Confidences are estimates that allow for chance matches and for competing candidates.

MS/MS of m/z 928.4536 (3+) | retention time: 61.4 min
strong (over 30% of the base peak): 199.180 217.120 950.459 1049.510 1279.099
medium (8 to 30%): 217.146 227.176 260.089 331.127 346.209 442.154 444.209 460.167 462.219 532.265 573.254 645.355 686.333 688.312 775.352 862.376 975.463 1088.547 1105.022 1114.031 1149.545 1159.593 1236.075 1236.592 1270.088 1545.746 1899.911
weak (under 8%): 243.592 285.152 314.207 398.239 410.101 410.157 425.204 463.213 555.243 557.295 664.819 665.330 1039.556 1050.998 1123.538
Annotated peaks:
y4 462.22
y6 688.31
y7 775.35
y8 862.38
y9 975.46
y10 1088.55
y11 1159.59
y14 1545.75
y17 1899.91
y17²⁺ 950.46
y19²⁺ 1049.51
y20²⁺ 1114.03
y21²⁺ 1149.55
y24²⁺ 1279.10
b2 227.18
b3 314.21
b6 557.30
b7 686.33
y4-H2O 444.21
y5-H2O 573.25
y20-H2O²⁺ 1105.02
y24-H2O²⁺ 1270.09
a2 199.18
int(SGD) 260.09
int(EPTP) 425.20
Candidate: LISGDAEPTPEQEEKALLSSPEGEEK [high, 99%]
Elemental formula: C118H191N29O48
Theoretical neutral mass: 2782.3396 Da
Precursor mass error: -0.2 ppm
Intensity explained: 71%
Bond coverage: 14 of 25
From protein: E3 ubiquitin-protein ligase MYCBP2 (Mycbp2, Q7TPH6)
Residues: 3984-4009
Organism: Mus musculus
Precursor neutral mass: 2782.339 Da
Order taken from the database: G4-D5, P8-T9, P10-Q12, E13-K15, P21-E22, G23-K26

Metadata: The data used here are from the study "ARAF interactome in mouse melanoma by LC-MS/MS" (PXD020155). Source species: Mus musculus. Recorded for this sample: strain: NRAS-mutated mouse melanoma cells; material: cultured melanoma cells; medium: HAM F-12 with 10% fetal bovine serum; extract: anti-ARAF immunoprecipitation, on-bead tryptic digest. Proteins were proteolysed with trypsin. Setup: Q Exactive HF-X, HCD.